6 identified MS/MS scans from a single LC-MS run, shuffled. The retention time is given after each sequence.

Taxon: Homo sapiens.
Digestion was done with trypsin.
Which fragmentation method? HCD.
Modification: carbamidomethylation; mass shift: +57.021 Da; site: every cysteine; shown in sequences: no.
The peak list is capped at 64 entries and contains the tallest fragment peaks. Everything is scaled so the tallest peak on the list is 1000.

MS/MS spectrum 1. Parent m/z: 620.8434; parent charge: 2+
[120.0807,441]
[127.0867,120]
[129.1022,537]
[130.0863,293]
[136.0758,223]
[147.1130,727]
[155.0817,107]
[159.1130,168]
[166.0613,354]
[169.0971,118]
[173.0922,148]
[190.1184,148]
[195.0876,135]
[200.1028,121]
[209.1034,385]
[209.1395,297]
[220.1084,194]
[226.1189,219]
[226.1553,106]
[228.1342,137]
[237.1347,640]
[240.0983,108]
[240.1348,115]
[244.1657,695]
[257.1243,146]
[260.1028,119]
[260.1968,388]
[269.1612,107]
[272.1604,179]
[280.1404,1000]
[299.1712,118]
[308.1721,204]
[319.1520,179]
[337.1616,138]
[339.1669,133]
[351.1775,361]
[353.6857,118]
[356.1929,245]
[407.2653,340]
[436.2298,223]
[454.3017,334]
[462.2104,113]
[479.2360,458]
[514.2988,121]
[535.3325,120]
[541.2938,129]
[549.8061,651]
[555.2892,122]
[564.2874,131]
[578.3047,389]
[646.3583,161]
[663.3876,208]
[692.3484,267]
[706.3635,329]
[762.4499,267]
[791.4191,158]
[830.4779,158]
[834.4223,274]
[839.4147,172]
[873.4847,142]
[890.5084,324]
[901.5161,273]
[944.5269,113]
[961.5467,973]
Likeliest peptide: [Carbamyl]-VHAQVQQFLK
Posterior probability: 0.99
Peaks accounted for:
y1 +K: 147.1130
y2 +L: 260.1968
y3 +F: 407.2653
y5 +QQ: 663.3876
y6 +V: 762.4499
y7 +Q: 890.5084
y8 +A: 961.5467
y9^2+ +H: 549.8061
b2 +[Carbamyl]-VH: 280.1404
b3 +A: 351.1775
b4 +Q: 479.2360
b5 +V: 578.3047
b6 +Q: 706.3635
b6^2+: 353.6857
b7 +Q: 834.4223
y1-H2O: 129.1022
y1-NH3: 130.0863
y5-NH3: 646.3583
y7-NH3: 873.4847
y8-NH3: 944.5269
y9-NH3^2+: 541.2938
b4-NH3: 462.2104
int. AQ: 200.1028
int. HA: 209.1034
int. QV: 228.1342
int. QQ: 257.1243
int. AQV: 299.1712
int. HAQ: 337.1616
int. QVQ: 356.1929
int. HAQV: 436.2298
imm F: 120.0807
tR = 45.1 min

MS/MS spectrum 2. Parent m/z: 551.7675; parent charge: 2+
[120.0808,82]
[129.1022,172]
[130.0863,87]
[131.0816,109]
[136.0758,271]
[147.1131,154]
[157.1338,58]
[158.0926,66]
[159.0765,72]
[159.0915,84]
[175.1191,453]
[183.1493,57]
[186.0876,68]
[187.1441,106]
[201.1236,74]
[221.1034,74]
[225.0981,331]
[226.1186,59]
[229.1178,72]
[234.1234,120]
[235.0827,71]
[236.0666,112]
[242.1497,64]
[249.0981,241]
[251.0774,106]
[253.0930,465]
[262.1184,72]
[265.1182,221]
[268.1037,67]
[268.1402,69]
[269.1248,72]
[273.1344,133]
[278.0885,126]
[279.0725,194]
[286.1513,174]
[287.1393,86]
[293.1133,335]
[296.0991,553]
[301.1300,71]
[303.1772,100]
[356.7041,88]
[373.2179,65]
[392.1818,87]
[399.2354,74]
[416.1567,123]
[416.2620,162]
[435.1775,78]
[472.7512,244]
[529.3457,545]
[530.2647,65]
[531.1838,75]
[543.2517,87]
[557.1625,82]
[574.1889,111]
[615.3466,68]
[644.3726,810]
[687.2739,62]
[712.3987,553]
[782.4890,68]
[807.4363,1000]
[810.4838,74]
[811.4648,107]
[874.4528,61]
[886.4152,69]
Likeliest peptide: [Carbamyl]-DHYDLLQR
Posterior probability: 0.99
Peaks accounted for:
y1 +R: 175.1191
y2 +Q: 303.1772
y3 +L: 416.2620
y4 +L: 529.3457
y5 +D: 644.3726
y6 +Y: 807.4363
y7^2+ +H: 472.7512
b2 +[Carbamyl]-DH: 296.0991
b4 +YD: 574.1889
b5 +L: 687.2739
y1-NH3: 158.0926
y2-NH3: 286.1513
y3-NH3: 399.2354
b2-H2O: 278.0885
a2: 268.1037
precursor-NH3^2+: 543.2517
int. DL-CO: 201.1236
int. DL: 229.1178
int. LQ: 242.1497
int. HY-CO: 273.1344
int. HY: 301.1300
int. YDL: 392.1818
int. HYD: 416.1567
imm Y: 136.0758
tR = 33.9 min

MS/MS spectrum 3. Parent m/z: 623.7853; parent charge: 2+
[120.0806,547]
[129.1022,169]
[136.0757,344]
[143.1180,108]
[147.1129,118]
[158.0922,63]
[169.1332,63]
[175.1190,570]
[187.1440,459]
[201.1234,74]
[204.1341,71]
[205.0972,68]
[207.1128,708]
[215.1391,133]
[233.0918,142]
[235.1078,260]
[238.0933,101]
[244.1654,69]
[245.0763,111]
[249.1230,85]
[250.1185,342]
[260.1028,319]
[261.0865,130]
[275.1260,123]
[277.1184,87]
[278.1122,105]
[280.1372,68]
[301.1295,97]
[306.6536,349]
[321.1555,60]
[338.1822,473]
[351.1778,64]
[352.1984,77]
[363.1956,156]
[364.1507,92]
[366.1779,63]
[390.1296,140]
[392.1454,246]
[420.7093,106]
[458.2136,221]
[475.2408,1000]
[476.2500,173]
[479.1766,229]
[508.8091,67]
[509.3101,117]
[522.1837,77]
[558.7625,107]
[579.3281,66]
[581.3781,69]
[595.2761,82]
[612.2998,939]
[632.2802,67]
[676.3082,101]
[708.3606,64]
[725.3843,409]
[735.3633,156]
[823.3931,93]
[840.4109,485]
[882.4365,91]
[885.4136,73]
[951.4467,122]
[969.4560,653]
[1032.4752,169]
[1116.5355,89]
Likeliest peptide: [Carbamyl]-SFEDIHHYR
Posterior probability: 0.99
Peaks accounted for:
y1 +R: 175.1190
y2 +Y: 338.1822
y3 +H: 475.2408
y4 +H: 612.2998
y4^2+: 306.6536
y5 +I: 725.3843
y5^2+: 363.1956
y6 +D: 840.4109
y6^2+: 420.7093
y7 +E: 969.4560
y8^2+ +F: 558.7625
b2 +[Carbamyl]-SF: 278.1122
b4 +ED: 522.1837
y1-NH3: 158.0922
y2-NH3: 321.1555
y3-NH3: 458.2136
y4-NH3: 595.2761
y5-NH3: 708.3606
y7-H2O: 951.4467
b2-H2O: 260.1028
a2: 250.1185
int. ED: 245.0763
int. FE-CO: 249.1230
int. HH: 275.1260
int. FE: 277.1184
int. HY: 301.1295
int. DIH: 366.1779
int. FED: 392.1454
imm F: 120.0806
imm Y: 136.0757
tR = 26.2 min

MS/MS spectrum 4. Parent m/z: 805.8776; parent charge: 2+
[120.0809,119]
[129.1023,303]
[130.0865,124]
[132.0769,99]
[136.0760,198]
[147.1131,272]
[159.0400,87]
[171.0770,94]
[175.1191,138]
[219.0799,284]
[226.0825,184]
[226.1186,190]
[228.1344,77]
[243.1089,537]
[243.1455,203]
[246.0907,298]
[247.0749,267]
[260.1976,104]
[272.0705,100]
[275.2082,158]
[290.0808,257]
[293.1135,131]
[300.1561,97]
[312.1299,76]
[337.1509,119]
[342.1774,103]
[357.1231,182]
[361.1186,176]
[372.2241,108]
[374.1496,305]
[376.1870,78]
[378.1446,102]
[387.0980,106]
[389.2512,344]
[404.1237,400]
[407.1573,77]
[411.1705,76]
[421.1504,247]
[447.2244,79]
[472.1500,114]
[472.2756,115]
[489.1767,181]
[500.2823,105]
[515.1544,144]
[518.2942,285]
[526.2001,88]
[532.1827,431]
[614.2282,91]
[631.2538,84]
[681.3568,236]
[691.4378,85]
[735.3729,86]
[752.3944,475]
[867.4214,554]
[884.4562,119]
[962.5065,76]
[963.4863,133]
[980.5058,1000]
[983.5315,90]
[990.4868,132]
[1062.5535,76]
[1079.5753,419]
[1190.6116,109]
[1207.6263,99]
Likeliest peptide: [Carbamyl]-DMNQVLDAYENKK
Posterior probability: 0.99
Peaks accounted for:
y1 +K: 147.1131
y2 +K: 275.2082
y3 +N: 389.2512
y4 +E: 518.2942
y5 +Y: 681.3568
y6 +A: 752.3944
y7 +D: 867.4214
y8 +L: 980.5058
y9 +V: 1079.5753
y10 +Q: 1207.6263
b1 +[Carbamyl]-D: 159.0400
b2 +M: 290.0808
b3 +N: 404.1237
b4 +Q: 532.1827
b5 +V: 631.2538
y1-H2O: 129.1023
y1-NH3: 130.0865
y3-NH3: 372.2241
y4-H2O: 500.2823
y6-NH3: 735.3729
y8-NH3: 963.4863
y9-NH3: 1062.5535
y10-NH3: 1190.6116
b2-H2O: 272.0705
b3-NH3: 387.0980
b4-NH3: 515.1544
b5-NH3: 614.2282
int. QV: 228.1344
int. NQ: 243.1089
int. NK: 243.1455
int. MN: 246.0907
int. YE: 293.1135
int. LDA: 300.1561
int. NQV: 342.1774
int. MNQ: 374.1496
int. YEN: 407.1573
imm Y: 136.0760
tR = 51.8 min

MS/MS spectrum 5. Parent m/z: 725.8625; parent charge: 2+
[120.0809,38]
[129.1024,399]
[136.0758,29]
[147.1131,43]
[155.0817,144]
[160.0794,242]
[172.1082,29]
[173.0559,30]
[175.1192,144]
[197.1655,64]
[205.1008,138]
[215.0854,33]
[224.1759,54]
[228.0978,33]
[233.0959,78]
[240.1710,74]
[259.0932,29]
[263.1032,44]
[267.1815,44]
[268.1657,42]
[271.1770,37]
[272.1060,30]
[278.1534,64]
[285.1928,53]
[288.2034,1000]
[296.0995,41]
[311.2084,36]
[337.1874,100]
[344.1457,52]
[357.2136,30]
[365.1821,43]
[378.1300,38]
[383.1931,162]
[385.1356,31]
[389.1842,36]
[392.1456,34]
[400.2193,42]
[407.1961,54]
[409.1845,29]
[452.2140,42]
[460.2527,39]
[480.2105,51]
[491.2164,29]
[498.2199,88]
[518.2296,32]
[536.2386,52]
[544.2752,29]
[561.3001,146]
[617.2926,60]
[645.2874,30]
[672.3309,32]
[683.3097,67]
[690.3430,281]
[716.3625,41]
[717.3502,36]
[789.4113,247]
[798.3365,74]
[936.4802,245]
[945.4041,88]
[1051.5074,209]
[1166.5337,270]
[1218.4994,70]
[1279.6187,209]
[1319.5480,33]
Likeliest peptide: [Carbamyl]-KLDDFVETGDIR
Posterior probability: 0.99
Peaks accounted for:
y1 +R: 175.1192
y2 +I: 288.2034
y4 +GD: 460.2527
y5 +T: 561.3001
y6 +E: 690.3430
y7 +V: 789.4113
y8 +F: 936.4802
y9 +D: 1051.5074
y10 +D: 1166.5337
y11 +L: 1279.6187
b1 +[Carbamyl]-K: 172.1082
b2 +L: 285.1928
b3 +D: 400.2193
y2-NH3: 271.1770
y5-NH3: 544.2752
y6-H2O: 672.3309
b2-H2O: 267.1815
b2-NH3: 268.1657
b3-NH3: 383.1931
b4-NH3: 498.2199
b5-NH3: 645.2874
precursor-NH3^2+: 717.3502
int. GD: 173.0559
int. DF: 263.1032
int. LDD: 344.1457
int. DDF: 378.1300
int. LDDF: 491.2164
imm F: 120.0809
tR = 49.9 min

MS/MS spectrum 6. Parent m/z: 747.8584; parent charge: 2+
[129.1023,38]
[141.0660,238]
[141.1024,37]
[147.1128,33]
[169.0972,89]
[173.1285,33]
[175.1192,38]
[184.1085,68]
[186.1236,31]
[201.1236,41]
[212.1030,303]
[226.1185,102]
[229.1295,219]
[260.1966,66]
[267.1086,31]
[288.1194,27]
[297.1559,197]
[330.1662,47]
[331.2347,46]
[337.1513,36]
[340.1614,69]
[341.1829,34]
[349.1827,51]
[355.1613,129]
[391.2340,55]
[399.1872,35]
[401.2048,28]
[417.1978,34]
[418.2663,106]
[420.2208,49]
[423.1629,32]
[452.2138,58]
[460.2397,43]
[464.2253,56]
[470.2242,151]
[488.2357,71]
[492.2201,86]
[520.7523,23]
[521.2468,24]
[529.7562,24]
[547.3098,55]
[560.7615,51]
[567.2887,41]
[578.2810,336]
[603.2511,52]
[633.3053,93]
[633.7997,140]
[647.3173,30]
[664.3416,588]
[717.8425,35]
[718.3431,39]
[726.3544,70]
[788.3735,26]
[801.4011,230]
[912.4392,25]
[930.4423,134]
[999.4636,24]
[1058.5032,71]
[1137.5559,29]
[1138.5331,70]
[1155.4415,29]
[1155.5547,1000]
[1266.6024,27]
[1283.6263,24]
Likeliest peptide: [Carbamyl]-PAQPQEHPFASSR
Posterior probability: 0.99
Peaks accounted for:
y1 +R: 175.1192
y3 +SS: 349.1827
y4 +A: 420.2208
y5 +F: 567.2887
y6 +P: 664.3416
y7 +H: 801.4011
y7^2+: 401.2048
y8 +E: 930.4423
y9 +Q: 1058.5032
y9^2+: 529.7562
y10 +P: 1155.5547
y10^2+: 578.2810
b1 +[Carbamyl]-P: 141.0660
b2 +A: 212.1030
b3 +Q: 340.1614
y6-NH3: 647.3173
y8-H2O: 912.4392
y9-H2O^2+: 520.7523
y9-NH3^2+: 521.2468
y10-NH3: 1138.5331
y11-H2O^2+: 633.3053
y11-NH3^2+: 633.7997
a2: 184.1085
int. QP: 226.1185
int. EH: 267.1086
int. AQP: 297.1559
int. PQE-H2O: 337.1513
int. PQE: 355.1613
int. PQEH: 492.2201
tR = 22.1 min